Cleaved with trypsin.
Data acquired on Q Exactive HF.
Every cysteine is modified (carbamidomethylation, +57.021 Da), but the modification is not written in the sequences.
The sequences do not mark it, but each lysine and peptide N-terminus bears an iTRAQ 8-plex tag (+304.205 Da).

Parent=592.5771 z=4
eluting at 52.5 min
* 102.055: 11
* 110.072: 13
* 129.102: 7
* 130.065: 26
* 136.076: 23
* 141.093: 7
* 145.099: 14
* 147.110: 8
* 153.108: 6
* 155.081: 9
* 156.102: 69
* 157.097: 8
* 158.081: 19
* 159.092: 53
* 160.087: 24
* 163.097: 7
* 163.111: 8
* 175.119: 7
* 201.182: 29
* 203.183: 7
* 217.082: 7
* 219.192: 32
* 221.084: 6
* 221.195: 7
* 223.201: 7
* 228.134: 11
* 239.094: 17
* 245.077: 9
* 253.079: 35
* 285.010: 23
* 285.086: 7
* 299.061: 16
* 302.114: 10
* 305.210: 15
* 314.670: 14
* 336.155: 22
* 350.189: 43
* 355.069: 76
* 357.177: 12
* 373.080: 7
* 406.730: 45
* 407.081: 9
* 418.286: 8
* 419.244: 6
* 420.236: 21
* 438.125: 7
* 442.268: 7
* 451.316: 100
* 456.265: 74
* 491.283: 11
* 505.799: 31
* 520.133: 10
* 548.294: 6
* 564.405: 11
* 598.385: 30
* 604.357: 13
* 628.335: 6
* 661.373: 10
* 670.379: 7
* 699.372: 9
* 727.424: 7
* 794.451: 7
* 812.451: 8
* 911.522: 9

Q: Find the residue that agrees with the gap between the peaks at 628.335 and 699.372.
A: For a gap of 71.037, the match is alanine (A), with residue mass 71.037.

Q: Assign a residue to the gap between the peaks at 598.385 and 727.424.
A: Between the peaks lies a gap of 129.039, matching glutamate (E), for which the residue mass is 129.043.

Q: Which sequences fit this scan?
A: DAHAIVVLTDWDEFK
Confidence in the match: almost certain

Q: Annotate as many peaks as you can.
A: 451.32 [y1] | 598.39 [y2] | 727.42 [y3] | 420.24 [b1] | 628.34 [b3] | 314.67 [b3²⁺] | 699.37 [b4] | 350.19 [b4²⁺] | 812.45 [b5] | 406.73 [b5²⁺] | 911.52 [b6] | 456.27 [b6²⁺] | 505.80 [b7²⁺] | 670.38 [b10²⁺] | 794.45 [b5-H2O] | 661.37 [b10-H2O²⁺] | 217.08 [TD internal] | 245.08 [DE internal] | 302.11 [DW internal] | 102.06 [immonium E] | 110.07 [immonium H] | 159.09 [immonium W] | 305.21 [intact tag]

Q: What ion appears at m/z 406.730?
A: Peak at m/z 406.730, assigned b5²⁺: the first 5 residues (DAHAI), charge 2+.

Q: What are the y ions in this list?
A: y1, y2 and y3.

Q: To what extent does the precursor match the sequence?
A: The deviation from the calculated m/z of 592.5756 is +2.6 ppm.

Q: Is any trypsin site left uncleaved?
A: Missed sites: 0.